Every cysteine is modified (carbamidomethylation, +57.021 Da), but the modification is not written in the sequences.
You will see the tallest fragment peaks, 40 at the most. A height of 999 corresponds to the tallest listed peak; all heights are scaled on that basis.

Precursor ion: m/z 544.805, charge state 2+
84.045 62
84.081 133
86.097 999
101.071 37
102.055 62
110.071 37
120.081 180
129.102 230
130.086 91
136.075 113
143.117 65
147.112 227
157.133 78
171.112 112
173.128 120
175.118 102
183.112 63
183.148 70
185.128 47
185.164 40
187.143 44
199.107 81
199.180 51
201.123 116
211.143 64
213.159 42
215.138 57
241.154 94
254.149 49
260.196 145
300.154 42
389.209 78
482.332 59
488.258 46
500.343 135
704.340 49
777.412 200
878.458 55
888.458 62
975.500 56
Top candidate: LPTPQEYLK
Assignment confidence: 99%
Formula: C51H81N11O15
Bonds covered: 5 of 8
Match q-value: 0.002
Measured neutral mass: 1087.595 Da
Residues whose order the peaks leave open: P4-Y7
Ions assigned: {"immonium L/I": 86.097, "y1-H2O+": 129.102, "y1+": 147.112, "y6+": 777.412, "y2+": 260.196, "immonium K-NH3": 84.081, "immonium Y": 136.075, "int. PT-CO": 171.112, "y1-NH3+": 130.086, "int. PT": 199.107, "y6++": 389.209, "a2+": 183.148, "b2+": 211.143, "immonium E-H2O": 84.045, "immonium E": 102.055, "y7+": 878.458, "y8++": 488.258, "immonium Q": 101.071}

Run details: Enzymatic digestion was performed using trypsin. Instrument = Q Exactive Plus; fragmentation = HCD.